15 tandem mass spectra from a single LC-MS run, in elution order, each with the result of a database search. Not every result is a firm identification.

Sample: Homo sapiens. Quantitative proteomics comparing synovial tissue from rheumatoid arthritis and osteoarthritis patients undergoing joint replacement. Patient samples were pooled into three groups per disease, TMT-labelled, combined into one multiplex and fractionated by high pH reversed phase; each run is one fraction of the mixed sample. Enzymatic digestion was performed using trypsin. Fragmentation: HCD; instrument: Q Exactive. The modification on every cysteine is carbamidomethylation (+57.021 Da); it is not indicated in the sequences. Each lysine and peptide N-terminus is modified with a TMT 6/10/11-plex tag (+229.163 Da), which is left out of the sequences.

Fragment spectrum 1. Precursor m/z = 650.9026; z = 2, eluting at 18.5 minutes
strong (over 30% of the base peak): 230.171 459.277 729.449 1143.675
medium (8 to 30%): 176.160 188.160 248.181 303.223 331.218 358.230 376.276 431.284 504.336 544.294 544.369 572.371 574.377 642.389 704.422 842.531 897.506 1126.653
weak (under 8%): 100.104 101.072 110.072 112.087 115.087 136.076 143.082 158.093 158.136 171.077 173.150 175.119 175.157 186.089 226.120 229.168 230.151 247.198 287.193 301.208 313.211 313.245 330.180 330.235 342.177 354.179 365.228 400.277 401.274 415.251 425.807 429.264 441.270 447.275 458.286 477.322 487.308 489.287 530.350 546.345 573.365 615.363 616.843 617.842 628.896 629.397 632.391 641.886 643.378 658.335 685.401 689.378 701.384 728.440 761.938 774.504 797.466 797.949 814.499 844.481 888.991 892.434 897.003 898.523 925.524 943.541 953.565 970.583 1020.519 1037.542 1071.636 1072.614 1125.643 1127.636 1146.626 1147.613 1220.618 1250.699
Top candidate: TQLPQQK (high)
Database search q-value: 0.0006; Taxon: Homo sapiens; Measured neutral mass: 1299.791 Da; Stretches of unproven order: none
What each peak is: 230.171 (cleaved tag); 729.449 (y4); 459.277 (b2); 572.371 (b3); 376.276 (y1); 544.369 (a3); 331.218 (b1); 504.336 (y2); 842.531 (y5); 431.284 (a2); 303.223 (a1); 642.389 (p-NH3++); 797.466 (b5); 441.270 (b2-H2O); 632.391 (y3); 354.179 (int. PQQ); 487.308 (y2-NH3); 970.583 (y6); 953.565 (y6-NH3); 925.524 (b6); 101.072 (imm. Q); 615.363 (y3-NH3); 365.228 (y4++); 641.886 (p-H2O++)

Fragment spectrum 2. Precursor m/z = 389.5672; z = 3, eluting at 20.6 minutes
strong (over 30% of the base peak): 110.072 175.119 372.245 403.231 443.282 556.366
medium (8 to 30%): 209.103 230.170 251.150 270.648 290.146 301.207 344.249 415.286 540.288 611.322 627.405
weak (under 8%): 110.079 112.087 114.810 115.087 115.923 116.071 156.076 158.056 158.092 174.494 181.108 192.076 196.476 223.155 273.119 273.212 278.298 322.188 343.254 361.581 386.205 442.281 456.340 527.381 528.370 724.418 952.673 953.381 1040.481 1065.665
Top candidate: AAALAHLDR (high)
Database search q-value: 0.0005; Measured neutral mass: 1165.680 Da; Stretches of unproven order: none
What each peak is: 110.072 (imm. H); 443.282 (b3); 372.245 (b2); 175.119 (y1); 403.231 (y3); 556.366 (b4); 540.288 (y4); 301.207 (b1); 270.648 (y4++); 230.170 (cleaved tag); 415.286 (a3); 290.146 (y2); 611.322 (y5); 209.103 (int. AH); 627.405 (b5); 251.150 (int. HL); 344.249 (a2); 158.092 (y1-NH3); 223.155 (int. HL-CO); 273.119 (y2-NH3); 273.212 (a1); 528.370 (a4); 322.188 (int. LAH); 386.205 (y3-NH3); 181.108 (int. AH-CO); 112.087 (imm. R-NH3); 724.418 (y6)

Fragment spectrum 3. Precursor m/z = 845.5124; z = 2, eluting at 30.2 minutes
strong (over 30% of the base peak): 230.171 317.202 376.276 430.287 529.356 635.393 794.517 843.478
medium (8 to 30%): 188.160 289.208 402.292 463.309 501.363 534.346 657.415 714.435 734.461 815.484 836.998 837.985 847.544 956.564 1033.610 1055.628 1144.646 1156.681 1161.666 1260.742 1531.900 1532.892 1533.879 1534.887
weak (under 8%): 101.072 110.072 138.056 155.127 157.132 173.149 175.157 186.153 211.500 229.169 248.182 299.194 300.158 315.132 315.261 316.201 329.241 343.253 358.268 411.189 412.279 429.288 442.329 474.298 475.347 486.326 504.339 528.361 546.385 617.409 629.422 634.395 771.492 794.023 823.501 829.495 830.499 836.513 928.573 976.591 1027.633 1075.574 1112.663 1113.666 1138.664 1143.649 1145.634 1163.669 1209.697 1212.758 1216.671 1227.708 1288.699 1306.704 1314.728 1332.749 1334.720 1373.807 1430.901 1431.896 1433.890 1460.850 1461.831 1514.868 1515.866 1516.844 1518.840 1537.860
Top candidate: SLVQGELVTASK (high)
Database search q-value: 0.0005; Taxon: Homo sapiens; Measured neutral mass: 1689.010 Da; Stretches of unproven order: none
What each peak is: 230.171 (cleaved tag); 430.287 (b2); 529.356 (b3); 317.202 (b1); 376.276 (y1); 635.393 (y4); 843.478 (b6); 463.309 (y2); 956.564 (b7); 1033.610 (y8); 534.346 (y3); 657.415 (b4); 734.461 (y5); 402.292 (a2); 1055.628 (b8); 1161.666 (y9); 847.544 (y6); 501.363 (a3); 714.435 (b5); 836.998 (p-NH3++); 815.484 (a6); 289.208 (a1); 1156.681 (b9); 1144.646 (y9-NH3); 1260.742 (y10); 836.513 (p-H2O++); 928.573 (a7); 976.591 (y7); 629.422 (a4); 1143.649 (y9-H2O); 1138.664 (b9-H2O); 358.268 (y1-H2O); 412.279 (b2-H2O); 1209.697 (b10-H2O); 1227.708 (b10); 315.132 (int. QGE); 300.158 (int. GEL); 1027.633 (a8); 101.072 (imm. Q)

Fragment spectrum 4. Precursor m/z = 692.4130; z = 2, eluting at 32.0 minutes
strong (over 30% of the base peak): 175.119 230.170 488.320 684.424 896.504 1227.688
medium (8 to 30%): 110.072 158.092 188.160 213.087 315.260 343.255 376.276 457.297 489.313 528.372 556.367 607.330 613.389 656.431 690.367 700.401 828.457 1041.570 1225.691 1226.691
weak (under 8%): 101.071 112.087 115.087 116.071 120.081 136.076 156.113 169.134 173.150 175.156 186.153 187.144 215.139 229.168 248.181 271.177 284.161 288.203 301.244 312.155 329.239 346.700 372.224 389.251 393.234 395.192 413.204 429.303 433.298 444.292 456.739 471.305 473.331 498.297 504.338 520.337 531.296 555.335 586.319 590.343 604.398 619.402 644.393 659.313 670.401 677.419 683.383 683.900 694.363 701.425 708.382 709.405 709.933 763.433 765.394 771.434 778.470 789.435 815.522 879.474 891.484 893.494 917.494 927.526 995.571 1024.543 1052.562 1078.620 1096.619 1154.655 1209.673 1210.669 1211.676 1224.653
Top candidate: LNVGAPDVTLR (high)
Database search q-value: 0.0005; Taxon: Homo sapiens; Measured neutral mass: 1382.811 Da; Stretches of unproven order: P6-D7
What each peak is: 230.170 (cleaved tag); 488.320 (y4); 175.119 (y1); 684.424 (b5); 896.504 (b7); 457.297 (b2); 343.255 (b1); 1041.570 (y10); 613.389 (b4); 315.260 (a1); 828.457 (y8); 213.087 (int. PD); 528.372 (a3); 556.367 (b3); 656.431 (a5); 158.092 (y1-NH3); 700.401 (y6); 927.526 (y9); 271.177 (y2-NH3); 187.144 (int. TL-CO); 312.155 (int. PDV); 429.303 (a2); 413.204 (int. PDVT); 1096.619 (b9); 995.571 (b8); 1024.543 (y10-NH3); 288.203 (y2); 112.087 (imm. R-NH3); 389.251 (y3); 771.434 (y7); 215.139 (int. TL); 683.900 (p-NH3++); 372.224 (y3-NH3); 879.474 (b7-NH3); 586.319 (y5-NH3)

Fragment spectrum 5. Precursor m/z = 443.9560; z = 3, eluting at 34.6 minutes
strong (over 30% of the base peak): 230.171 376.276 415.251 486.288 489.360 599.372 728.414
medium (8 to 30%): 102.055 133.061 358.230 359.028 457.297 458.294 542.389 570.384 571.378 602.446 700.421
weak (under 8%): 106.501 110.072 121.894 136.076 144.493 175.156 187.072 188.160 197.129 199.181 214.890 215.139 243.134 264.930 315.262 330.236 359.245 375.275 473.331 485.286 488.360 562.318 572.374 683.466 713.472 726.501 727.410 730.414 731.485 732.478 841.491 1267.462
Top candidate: QGALELIK (high)
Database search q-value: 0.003; Taxon: Homo sapiens; Measured neutral mass: 1328.846 Da; Stretches of unproven order: none
What each peak is: 376.276 (y1); 486.288 (b3); 489.360 (y2); 728.414 (b5); 599.372 (b4); 415.251 (b2); 230.171 (cleaved tag); 458.294 (a3); 102.055 (imm. E); 602.446 (y3); 571.378 (a4); 700.421 (a5); 358.230 (b1); 330.236 (a1); 731.485 (y4); 359.245 (y1-NH3); 243.134 (int. LE); 713.472 (y4-H2O); 215.139 (int. LE-CO)

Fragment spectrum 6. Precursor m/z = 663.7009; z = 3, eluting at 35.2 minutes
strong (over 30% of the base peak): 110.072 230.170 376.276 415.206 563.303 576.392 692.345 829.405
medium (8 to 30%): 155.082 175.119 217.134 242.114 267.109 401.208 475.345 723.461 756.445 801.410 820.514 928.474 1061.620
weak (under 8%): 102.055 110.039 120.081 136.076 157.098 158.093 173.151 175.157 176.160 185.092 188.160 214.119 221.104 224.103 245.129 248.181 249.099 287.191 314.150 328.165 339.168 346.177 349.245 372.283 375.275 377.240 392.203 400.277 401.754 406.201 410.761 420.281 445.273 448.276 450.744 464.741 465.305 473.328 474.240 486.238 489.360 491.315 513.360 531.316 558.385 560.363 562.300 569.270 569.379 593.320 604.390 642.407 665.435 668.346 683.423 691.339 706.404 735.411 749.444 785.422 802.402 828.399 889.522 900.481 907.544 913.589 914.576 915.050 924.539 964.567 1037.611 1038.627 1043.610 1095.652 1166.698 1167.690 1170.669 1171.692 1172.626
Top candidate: FADEHVPGSPFTVK (high)
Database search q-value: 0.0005; Taxon: Homo sapiens; Measured neutral mass: 1988.081 Da; Stretches of unproven order: none
What each peak is: 692.345 (b4); 110.072 (imm. H); 563.303 (b3); 829.405 (b5); 376.276 (y1); 576.392 (y3); 415.206 (b5++); 230.170 (cleaved tag); 820.514 (y5); 1061.620 (y8); 475.345 (y2); 801.410 (a5); 723.461 (y4); 155.082 (int. PG); 242.114 (int. PGS); 217.134 (int. PF-CO); 928.474 (b6); 267.109 (int. EH); 120.081 (imm. F); 964.567 (y7); 245.129 (int. PF); 377.240 (b1); 900.481 (a6); 448.276 (b2); 249.099 (int. EH-H2O); 907.544 (y6); 410.761 (y5++); 328.165 (int. PFT-H2O); 346.177 (int. PFT); 401.754 (y5-H2O++); 224.103 (int. PGS-H2O); 531.316 (y8++); 185.092 (int. SP); 157.098 (int. SP-CO); 464.741 (b6++); 349.245 (a1); 406.201 (b5-H2O++); 445.273 (y6-H2O++); 558.385 (y3-H2O); 102.055 (imm. E); 1043.610 (y8-H2O); 420.281 (a2); 339.168 (int. PGSP); 486.238 (int. PGSPF)

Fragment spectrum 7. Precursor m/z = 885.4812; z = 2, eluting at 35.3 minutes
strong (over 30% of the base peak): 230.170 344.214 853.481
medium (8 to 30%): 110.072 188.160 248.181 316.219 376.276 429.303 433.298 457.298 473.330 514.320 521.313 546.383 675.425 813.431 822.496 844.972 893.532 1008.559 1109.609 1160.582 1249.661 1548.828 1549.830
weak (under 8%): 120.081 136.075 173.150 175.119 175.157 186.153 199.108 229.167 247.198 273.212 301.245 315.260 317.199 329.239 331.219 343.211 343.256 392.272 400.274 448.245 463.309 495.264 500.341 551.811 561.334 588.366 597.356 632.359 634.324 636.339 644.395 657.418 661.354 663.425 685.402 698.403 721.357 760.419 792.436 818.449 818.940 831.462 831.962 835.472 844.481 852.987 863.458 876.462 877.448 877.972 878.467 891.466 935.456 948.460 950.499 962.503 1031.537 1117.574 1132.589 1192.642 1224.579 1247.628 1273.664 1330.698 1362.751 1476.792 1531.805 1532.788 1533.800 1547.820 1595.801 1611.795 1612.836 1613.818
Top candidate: NLGM[Oxidation]TDAFELGK (high)
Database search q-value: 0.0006; Taxon: Homo sapiens; Measured neutral mass: 1768.948 Da; Stretches of unproven order: none
What each peak is: 853.481 (p-CH4SO++); 230.170 (cleaved tag); 344.214 (b1); 433.298 (y2); 376.276 (y1); 893.532 (y6); 813.431 (b6-CH4SO); 1008.559 (y7); 546.383 (y3); 429.303 (a2); 457.298 (b2); 316.219 (a1); 514.320 (b3); 1249.661 (y10-CH4SO); 1160.582 (b9-CH4SO); 675.425 (y4); 822.496 (y5); 1109.609 (y8); 597.356 (b4-CH4SO); 120.081 (imm. F); 1362.751 (y11-CH4SO); 1031.537 (b8-CH4SO); 1273.664 (b10-CH4SO); 1192.642 (y9-CH4SO); 657.418 (y4-H2O); 661.354 (b4); 698.403 (b5-CH4SO); 948.460 (b7); 1224.579 (b9)

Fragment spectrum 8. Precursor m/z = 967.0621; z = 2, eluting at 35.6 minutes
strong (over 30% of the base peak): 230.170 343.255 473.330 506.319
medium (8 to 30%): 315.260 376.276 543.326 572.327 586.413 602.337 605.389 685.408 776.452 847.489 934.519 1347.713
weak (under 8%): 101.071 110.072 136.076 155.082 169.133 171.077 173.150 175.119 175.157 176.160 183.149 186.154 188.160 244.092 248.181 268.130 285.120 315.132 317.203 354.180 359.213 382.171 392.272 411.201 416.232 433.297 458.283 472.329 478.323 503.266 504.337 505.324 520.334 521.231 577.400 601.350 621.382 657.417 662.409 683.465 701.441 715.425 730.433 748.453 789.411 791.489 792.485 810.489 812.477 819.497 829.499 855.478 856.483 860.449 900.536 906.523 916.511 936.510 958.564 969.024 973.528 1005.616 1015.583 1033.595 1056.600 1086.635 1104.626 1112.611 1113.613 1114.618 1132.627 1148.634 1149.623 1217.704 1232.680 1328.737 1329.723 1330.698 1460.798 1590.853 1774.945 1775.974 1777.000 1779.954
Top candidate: IYVGNASVAQDIPK (high)
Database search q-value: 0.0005; Taxon: Homo sapiens; Measured neutral mass: 1932.110 Da; Stretches of unproven order: none
What each peak is: 473.330 (y2); 230.170 (cleaved tag); 506.319 (b2); 343.255 (b1); 376.276 (y1); 586.413 (y3); 1347.713 (b11); 605.389 (b3); 315.260 (a1); 934.519 (b7); 776.452 (b5); 847.489 (b6); 1033.595 (b8); 900.536 (y6); 662.409 (b4); 1104.626 (b9); 478.323 (a2); 916.511 (b7-H2O); 701.441 (y4); 829.499 (y5); 136.076 (imm. Y); 1460.798 (b12); 1328.737 (y11); 906.523 (a7); 315.132 (int. AQD); 1015.583 (b8-H2O); 1086.635 (y8); 819.497 (a6); 244.092 (int. QD); 1232.680 (b10); 812.477 (y5-NH3); 748.453 (a5); 101.071 (imm. Q)

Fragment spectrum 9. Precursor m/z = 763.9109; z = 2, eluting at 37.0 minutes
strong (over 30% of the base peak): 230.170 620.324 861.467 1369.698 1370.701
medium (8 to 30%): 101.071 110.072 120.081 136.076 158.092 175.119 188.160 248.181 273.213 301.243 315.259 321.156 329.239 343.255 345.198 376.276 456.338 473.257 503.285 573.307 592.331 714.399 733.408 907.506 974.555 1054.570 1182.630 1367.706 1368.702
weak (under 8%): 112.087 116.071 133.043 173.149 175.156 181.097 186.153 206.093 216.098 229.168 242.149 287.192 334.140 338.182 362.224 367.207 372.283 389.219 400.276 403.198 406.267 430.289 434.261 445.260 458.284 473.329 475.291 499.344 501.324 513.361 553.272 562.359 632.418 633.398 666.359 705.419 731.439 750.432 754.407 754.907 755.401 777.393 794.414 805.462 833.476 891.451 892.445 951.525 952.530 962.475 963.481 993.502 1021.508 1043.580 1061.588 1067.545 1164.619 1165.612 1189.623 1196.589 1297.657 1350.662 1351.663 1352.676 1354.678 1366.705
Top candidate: DQFLQLSQYR (high)
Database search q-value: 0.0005; Taxon: Homo sapiens; Measured neutral mass: 1525.807 Da; Stretches of unproven order: none
What each peak is: 230.170 (cleaved tag); 861.467 (b5); 620.324 (b3); 345.198 (b1); 175.119 (y1); 733.408 (b4); 1182.630 (y9); 473.257 (b2); 136.076 (imm. Y); 120.081 (imm. F); 592.331 (a3); 907.506 (y7); 158.092 (y1-NH3); 101.071 (imm. Q); 321.156 (y2-NH3); 974.555 (b6); 1054.570 (y8); 794.414 (y6); 666.359 (y5); 833.476 (a5); 755.401 (p-NH3++); 445.260 (a2); 553.272 (y4); 1165.612 (y9-NH3); 777.393 (y6-NH3); 754.907 (p-H2O++); 1061.588 (b7); 338.182 (y2); 112.087 (imm. R-NH3); 1043.580 (b7-H2O); 389.219 (int. QFL); 1164.619 (y9-H2O)

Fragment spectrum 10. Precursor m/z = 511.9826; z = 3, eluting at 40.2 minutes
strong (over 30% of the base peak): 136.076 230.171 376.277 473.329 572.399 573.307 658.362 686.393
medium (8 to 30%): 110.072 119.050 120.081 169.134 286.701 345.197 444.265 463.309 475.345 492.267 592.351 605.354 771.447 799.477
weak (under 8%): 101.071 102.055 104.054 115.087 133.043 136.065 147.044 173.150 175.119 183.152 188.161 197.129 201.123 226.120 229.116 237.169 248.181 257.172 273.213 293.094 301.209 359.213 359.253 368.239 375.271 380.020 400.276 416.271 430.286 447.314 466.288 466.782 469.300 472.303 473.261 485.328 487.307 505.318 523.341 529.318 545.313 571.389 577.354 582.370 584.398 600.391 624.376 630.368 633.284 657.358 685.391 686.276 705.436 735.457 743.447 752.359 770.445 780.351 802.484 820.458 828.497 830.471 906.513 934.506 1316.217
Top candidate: DVELLYPVK (high)
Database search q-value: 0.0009; Taxon: Homo sapiens; Measured neutral mass: 1532.926 Da; Stretches of unproven order: none
What each peak is: 136.076 (imm. Y); 376.277 (y1); 573.307 (b3); 686.393 (b4); 572.399 (y3); 230.171 (cleaved tag); 475.345 (y2); 799.477 (b5); 169.134 (int. PV-CO); 286.701 (y3++); 345.197 (b1); 444.265 (b2); 545.313 (a3); 416.271 (a2); 735.457 (y4); 102.055 (imm. E); 368.239 (y4++); 201.123 (int. VE-CO); 197.129 (int. PV); 359.253 (y1-NH3); 229.116 (int. VE)

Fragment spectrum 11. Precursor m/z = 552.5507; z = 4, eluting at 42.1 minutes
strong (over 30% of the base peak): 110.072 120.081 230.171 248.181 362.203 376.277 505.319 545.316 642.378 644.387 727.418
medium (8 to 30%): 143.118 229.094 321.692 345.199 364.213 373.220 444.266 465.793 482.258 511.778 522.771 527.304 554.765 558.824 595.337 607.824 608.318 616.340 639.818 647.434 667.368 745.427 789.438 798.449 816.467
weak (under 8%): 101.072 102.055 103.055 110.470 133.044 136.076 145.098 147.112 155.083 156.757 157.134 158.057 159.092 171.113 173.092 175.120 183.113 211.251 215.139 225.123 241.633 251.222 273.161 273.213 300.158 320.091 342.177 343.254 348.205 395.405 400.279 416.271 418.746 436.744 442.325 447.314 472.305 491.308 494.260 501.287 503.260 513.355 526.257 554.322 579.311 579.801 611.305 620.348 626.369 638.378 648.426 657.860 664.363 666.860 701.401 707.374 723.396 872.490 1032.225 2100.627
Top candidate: DVTVTAIGIGDM[Oxidation]FHEK (high)
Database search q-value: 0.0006; Taxon: Homo sapiens; Measured neutral mass: 2206.174 Da; Stretches of unproven order: D11-M12
What each peak is: 120.081 (imm. F); 376.277 (y1); 545.316 (b3); 110.072 (imm. H); 505.319 (y2); 230.171 (cleaved tag); 727.418 (b5-H2O); 642.378 (y3); 644.387 (b4); 607.824 (y9-CH4SO++); 345.199 (b1); 321.692 (y3++); 745.427 (b5); 522.771 (y7-CH4SO++); 816.467 (b6); 554.765 (y7++); 143.118 (int. IG-CO); 444.266 (b2); 639.818 (y9++); 527.304 (b3-H2O); 789.438 (y4); 798.449 (b6-H2O); 102.055 (imm. E); 579.311 (y8-CH4SO++); 494.260 (y6-CH4SO++); 320.091 (int. GDM[Oxidation]); 416.271 (a2); 611.305 (y8++); 145.098 (int. TA-CO); 626.369 (b4-H2O); 155.083 (int. TA-H2O); 171.113 (int. IG); 526.257 (y6++); 173.092 (int. TA)

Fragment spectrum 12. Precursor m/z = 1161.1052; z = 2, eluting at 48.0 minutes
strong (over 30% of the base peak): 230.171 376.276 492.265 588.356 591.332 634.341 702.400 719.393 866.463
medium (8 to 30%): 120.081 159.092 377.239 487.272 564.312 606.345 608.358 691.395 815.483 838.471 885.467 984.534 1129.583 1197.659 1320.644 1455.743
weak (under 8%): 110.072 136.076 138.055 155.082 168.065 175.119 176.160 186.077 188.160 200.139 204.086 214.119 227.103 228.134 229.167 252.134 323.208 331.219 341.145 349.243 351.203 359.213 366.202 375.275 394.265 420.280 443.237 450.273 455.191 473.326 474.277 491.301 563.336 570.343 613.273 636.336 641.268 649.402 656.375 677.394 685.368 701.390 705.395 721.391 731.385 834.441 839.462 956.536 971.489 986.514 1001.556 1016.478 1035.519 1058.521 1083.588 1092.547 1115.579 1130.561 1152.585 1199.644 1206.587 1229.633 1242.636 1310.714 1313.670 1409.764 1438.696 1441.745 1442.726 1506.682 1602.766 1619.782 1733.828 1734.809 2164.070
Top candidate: FDVQFPENNWINPDK (high)
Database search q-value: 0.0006; Taxon: Homo sapiens; Measured neutral mass: 2320.196 Da; Stretches of unproven order: P6-E7
What each peak is: 376.276 (y1); 230.171 (cleaved tag); 492.265 (b2); 719.393 (b4); 588.356 (y3); 866.463 (b5); 702.400 (y4); 591.332 (b3); 838.471 (a5); 1455.743 (y10); 984.534 (y6-NH3); 691.395 (a4); 815.483 (y5); 377.239 (b1); 1320.644 (b9); 159.092 (imm. W); 120.081 (imm. F); 1001.556 (y6); 1092.547 (b7); 341.145 (int. PEN); 491.301 (y2); 685.368 (y4-NH3); 455.191 (int. PENN); 563.336 (a3); 641.268 (int. PENNW); 349.243 (a1); 474.277 (y2-NH3); 1152.585 (p-NH3++); 1229.633 (y8); 1619.782 (b11); 1438.696 (y10-NH3); 227.103 (int. PE); 1206.587 (b8); 1733.828 (b12); 570.343 (y3-H2O); 1602.766 (b11-NH3); 228.134 (int. VQ); 701.390 (b4-H2O); 200.139 (int. VQ-CO)

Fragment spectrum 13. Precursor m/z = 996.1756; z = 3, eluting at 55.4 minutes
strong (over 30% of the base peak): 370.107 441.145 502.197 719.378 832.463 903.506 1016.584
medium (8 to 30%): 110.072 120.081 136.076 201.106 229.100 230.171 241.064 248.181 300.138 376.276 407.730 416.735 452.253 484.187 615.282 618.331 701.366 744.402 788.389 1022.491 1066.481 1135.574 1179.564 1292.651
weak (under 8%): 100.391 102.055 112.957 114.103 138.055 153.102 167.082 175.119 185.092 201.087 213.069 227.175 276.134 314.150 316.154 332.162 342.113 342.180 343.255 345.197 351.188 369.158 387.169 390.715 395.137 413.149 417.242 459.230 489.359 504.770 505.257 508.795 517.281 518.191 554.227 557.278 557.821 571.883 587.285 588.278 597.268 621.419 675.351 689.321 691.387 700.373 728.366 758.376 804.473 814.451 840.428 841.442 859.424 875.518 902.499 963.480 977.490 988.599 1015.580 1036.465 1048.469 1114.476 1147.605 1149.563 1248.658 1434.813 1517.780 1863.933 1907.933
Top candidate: GTETTLALPMASDLLLYDVTENSM[Oxidation]R (low) or GTETTLALPM[Oxidation]ASDLLLYDVTENSMR (very low)
Taxon: Homo sapiens; Measured neutral mass: 2985.505 Da
What each peak is, assuming the first: 903.506 (b7); 1016.584 (b8); 832.463 (b6); 719.378 (b5); 502.197 (int. PMASD); 1066.481 (y9-CH4SO); 230.171 (cleaved tag); 300.138 (int. PMA); 701.366 (b5-H2O); 1179.564 (y10-CH4SO); 788.389 (y7-CH4SO); 136.076 (imm. Y); 615.282 (int. PMASDL); 1292.651 (y11-CH4SO); 618.331 (b4); 689.321 (y6-CH4SO); 517.281 (b3); 814.451 (b6-H2O); 804.473 (a6); 175.119 (y1); 387.169 (int. PMAS); 102.055 (imm. E); 1517.780 (b13); 588.278 (y5-CH4SO); 459.230 (y4-CH4SO); 691.387 (a5)

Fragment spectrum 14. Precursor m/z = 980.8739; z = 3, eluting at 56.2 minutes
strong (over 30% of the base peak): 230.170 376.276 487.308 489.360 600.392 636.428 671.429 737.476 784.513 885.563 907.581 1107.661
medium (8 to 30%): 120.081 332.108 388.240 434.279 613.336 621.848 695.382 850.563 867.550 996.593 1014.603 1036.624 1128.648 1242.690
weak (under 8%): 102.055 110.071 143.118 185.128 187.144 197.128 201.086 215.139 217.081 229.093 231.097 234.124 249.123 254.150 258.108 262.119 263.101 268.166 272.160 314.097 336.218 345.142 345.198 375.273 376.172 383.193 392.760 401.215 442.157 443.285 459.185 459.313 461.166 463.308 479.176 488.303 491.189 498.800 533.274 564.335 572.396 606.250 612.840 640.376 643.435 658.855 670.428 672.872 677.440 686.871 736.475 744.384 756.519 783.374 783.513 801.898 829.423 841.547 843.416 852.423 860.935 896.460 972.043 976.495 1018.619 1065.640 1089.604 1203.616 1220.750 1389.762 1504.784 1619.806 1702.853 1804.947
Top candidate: GTVLALTENNFDDTIAEGITFIK (high)
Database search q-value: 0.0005; Taxon: Homo sapiens; Measured neutral mass: 2939.600 Da; Stretches of unproven order: G1-T2
What each peak is: 376.276 (y1); 671.429 (b5); 784.513 (b6); 737.476 (y4); 489.360 (y2); 600.392 (b4); 636.428 (y3); 907.581 (y6); 1107.661 (y8); 885.563 (b7); 230.170 (cleaved tag); 487.308 (b3); 1014.603 (b8); 120.081 (imm. F); 1036.624 (y7); 1128.648 (b9); 1242.690 (b10); 850.563 (y5); 996.593 (b8-H2O); 388.240 (b2); 867.550 (b7-H2O); 332.108 (int. DDT); 258.108 (int. AEG); 314.097 (int. DDT-H2O); 229.093 (int. NN); 217.081 (int. DT); 756.519 (a6); 215.139 (int. LT); 1220.750 (y9); 459.313 (a3); 643.435 (a5); 1389.762 (b11); 272.160 (int. GIT); 254.150 (int. GIT-H2O); 572.396 (a4); 1504.784 (b12); 201.086 (int. AE); 231.097 (int. TE); 262.119 (int. NF); 234.124 (int. NF-CO); 459.185 (int. TENN); 197.128 (int. LT-H2O); 187.144 (int. LT-CO); 1619.806 (b13); 1018.619 (y7-H2O); 345.142 (int. TEN); 249.123 (int. TF); 479.176 (int. FDDT); 185.128 (int. LA); 263.101 (int. FD); 491.189 (int. NNFD); 102.055 (imm. E); 1702.853 (b14-H2O)
Likely interfering peptide: DSTYSLSSTLTLSK (2+), giving 463.308 (y2); 533.274 (b3); 677.440 (y4); 783.374 (b5); 896.460 (b6); 1065.640 (y8)

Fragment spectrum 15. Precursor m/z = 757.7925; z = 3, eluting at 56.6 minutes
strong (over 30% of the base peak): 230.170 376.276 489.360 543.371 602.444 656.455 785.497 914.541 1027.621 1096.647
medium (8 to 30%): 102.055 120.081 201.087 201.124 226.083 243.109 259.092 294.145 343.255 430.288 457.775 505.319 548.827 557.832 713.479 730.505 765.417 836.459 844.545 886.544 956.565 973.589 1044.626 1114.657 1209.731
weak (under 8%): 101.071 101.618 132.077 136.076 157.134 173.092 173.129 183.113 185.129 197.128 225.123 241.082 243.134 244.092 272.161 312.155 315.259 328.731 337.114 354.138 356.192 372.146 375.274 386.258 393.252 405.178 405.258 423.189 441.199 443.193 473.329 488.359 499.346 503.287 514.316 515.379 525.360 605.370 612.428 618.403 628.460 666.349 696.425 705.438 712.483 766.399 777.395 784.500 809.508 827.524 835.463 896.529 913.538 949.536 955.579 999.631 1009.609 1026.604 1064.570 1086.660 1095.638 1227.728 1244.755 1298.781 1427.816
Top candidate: LSLLEELSLAENQLLK (high)
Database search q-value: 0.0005; Taxon: Homo sapiens; Measured neutral mass: 2270.356 Da; Stretches of unproven order: none
What each peak is: 489.360 (y2); 914.541 (b6); 376.276 (y1); 785.497 (b5); 602.444 (y3); 656.455 (b4); 1096.647 (b8-H2O); 543.371 (b3); 1027.621 (b7); 230.170 (cleaved tag); 1114.657 (b8); 102.055 (imm. E); 844.545 (y5); 730.505 (y4); 973.589 (y6); 226.083 (int. EN-H2O); 1044.626 (y7); 243.109 (int. NQ); 956.565 (y6-NH3); 1209.731 (b9-H2O); 259.092 (int. EE); 201.124 (int. SL); 430.288 (b2); 713.479 (y4-NH3); 886.544 (a6); 201.087 (int. AE); 343.255 (b1); 225.123 (int. LE-H2O); 1298.781 (b10); 183.113 (int. SL-H2O); 173.129 (int. SL-CO); 827.524 (y5-NH3); 185.129 (int. LA); 241.082 (int. EE-H2O); 515.379 (a3); 955.579 (y6-H2O); 101.071 (imm. Q); 999.631 (a7); 244.092 (int. EN); 173.092 (int. AE-CO); 356.192 (int. NQL); 525.360 (b3-H2O); 1009.609 (b7-H2O); 272.161 (int. SLA); 1427.816 (b11); 157.134 (int. LA-CO); 243.134 (int. LE); 896.529 (b6-H2O); 315.259 (a1); 628.460 (a4); 1086.660 (a8)